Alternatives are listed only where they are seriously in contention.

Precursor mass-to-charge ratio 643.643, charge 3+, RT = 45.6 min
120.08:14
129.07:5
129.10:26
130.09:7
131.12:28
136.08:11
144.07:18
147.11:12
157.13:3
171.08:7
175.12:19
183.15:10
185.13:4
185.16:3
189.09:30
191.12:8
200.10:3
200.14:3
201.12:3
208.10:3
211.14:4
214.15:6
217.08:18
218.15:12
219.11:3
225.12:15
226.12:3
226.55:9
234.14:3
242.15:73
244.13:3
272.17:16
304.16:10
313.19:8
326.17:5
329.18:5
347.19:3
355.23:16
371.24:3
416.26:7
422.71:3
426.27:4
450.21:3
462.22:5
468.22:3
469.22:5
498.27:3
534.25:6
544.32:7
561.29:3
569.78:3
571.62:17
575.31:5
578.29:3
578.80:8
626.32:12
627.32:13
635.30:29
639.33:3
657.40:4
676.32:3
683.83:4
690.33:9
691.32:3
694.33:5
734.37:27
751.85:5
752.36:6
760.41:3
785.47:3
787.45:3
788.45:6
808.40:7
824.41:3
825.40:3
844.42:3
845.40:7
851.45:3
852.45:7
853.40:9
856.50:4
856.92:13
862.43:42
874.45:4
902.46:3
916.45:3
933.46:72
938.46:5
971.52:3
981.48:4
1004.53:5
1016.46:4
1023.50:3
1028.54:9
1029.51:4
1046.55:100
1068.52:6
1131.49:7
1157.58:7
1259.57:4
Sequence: DTPLDKKDYYDIDEAK
P(correct): 0.99
Mods: none
Elemental formula: C85H129N19O32
Monoisotopic mass: 1927.9051 Da
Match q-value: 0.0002
Protein: Glycoside hydrolase (Ferpe_1204, H9UCP9)
Species: Fervidobacterium pennivorans
Order not shown by the fragments: D1-T2
Peaks accounted for: y1-H2O+ at 129.10 | y1-NH3+ at 130.09 | immonium Y at 136.08 | y1+ at 147.11 | a2+ at 189.09 | y2-H2O+ at 200.14 | y2-NH3+ at 201.12 | b2+ at 217.08 | y2+ at 218.15 | int(PLD) at 326.17 | y3-H2O+ at 329.18 | y3+ at 347.19 | y4+ at 462.22 | y14+++ at 571.62 | y5+ at 575.31 | y6+ at 690.33 | y11++ at 694.33 | y12++ at 751.85 | y12++ iso1 at 752.36 | y13++ at 808.40 | y7+ at 853.40 | y14++ at 856.92 | y8+ at 1016.46 | y9+ at 1131.49 | y10+ at 1259.57

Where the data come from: Organism(s): Fervidobacterium pennivorans DSM 9078. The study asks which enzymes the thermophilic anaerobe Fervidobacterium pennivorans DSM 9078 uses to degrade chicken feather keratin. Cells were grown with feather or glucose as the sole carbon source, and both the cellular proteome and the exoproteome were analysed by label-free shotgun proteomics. Recorded for this sample: strain: DSM 9078; genome: CP003260. The proteins had been digested by trypsin. The experiment used Orbitrap Exploris 480 as its mass spectrometer.